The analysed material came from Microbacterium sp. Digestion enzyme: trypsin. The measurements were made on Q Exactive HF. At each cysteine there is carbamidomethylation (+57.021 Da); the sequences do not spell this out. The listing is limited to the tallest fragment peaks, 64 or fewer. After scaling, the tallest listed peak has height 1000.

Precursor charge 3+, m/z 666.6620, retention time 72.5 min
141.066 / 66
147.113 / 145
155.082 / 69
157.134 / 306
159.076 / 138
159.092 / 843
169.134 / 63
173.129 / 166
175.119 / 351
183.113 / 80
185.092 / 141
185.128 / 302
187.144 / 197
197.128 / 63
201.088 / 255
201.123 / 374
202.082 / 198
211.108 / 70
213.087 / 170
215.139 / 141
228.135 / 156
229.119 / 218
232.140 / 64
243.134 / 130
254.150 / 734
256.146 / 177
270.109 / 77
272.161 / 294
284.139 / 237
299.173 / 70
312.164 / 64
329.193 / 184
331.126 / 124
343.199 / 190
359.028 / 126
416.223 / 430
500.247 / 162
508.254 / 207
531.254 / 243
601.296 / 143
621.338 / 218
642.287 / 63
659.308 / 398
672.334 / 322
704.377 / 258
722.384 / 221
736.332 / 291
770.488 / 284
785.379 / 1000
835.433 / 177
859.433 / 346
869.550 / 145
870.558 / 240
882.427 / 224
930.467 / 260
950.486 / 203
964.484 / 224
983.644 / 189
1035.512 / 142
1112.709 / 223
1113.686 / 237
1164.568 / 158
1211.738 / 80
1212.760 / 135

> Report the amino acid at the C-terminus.
It is arginine (R).

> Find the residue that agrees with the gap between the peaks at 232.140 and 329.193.
The spacing comes out at 97.053. That corresponds to proline (P), residue mass 97.053.

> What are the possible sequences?
RLDDIGDPWASLQDSPGR (almost certain)

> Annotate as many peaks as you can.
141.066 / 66 [?]
147.113 / 145 [?]
155.082 / 69 [?]
157.134 / 306 [?]
159.076 / 138 [?]
159.092 / 843 [imm W]
169.134 / 63 [?]
173.129 / 166 [?]
175.119 / 351 [y1]
183.113 / 80 [?]
185.092 / 141 [?]
185.128 / 302 [?]
187.144 / 197 [?]
197.128 / 63 [?]
201.088 / 255 [?]
201.123 / 374 [?]
202.082 / 198 [?]
211.108 / 70 [?]
213.087 / 170 [?]
215.139 / 141 [?]
228.135 / 156 [?]
229.119 / 218 [?]
232.140 / 64 [y2]
243.134 / 130 [?]
254.150 / 734 [int. ASL-H2O]
256.146 / 177 [?]
270.109 / 77 [int. GDP]
272.161 / 294 [int. ASL]
284.139 / 237 [?]
299.173 / 70 [?]
312.164 / 64 [y3-NH3]
329.193 / 184 [y3]
331.126 / 124 [int. QDS]
343.199 / 190 [?]
359.028 / 126 [?]
416.223 / 430 [y4]
500.247 / 162 [b4]
508.254 / 207 [?]
531.254 / 243 [y5]
601.296 / 143 [?]
621.338 / 218 [?]
642.287 / 63 [y6-NH3]
659.308 / 398 [y6]
672.334 / 322 [?]
704.377 / 258 [?]
722.384 / 221 [?]
736.332 / 291 [?]
770.488 / 284 [?]
785.379 / 1000 [b7]
835.433 / 177 [?]
859.433 / 346 [y8]
869.550 / 145 [?]
870.558 / 240 [?]
882.427 / 224 [b8]
930.467 / 260 [y9]
950.486 / 203 [?]
964.484 / 224 [?]
983.644 / 189 [?]
1035.512 / 142 [?]
1112.709 / 223 [?]
1113.686 / 237 [?]
1164.568 / 158 [?]
1211.738 / 80 [?]
1212.760 / 135 [?]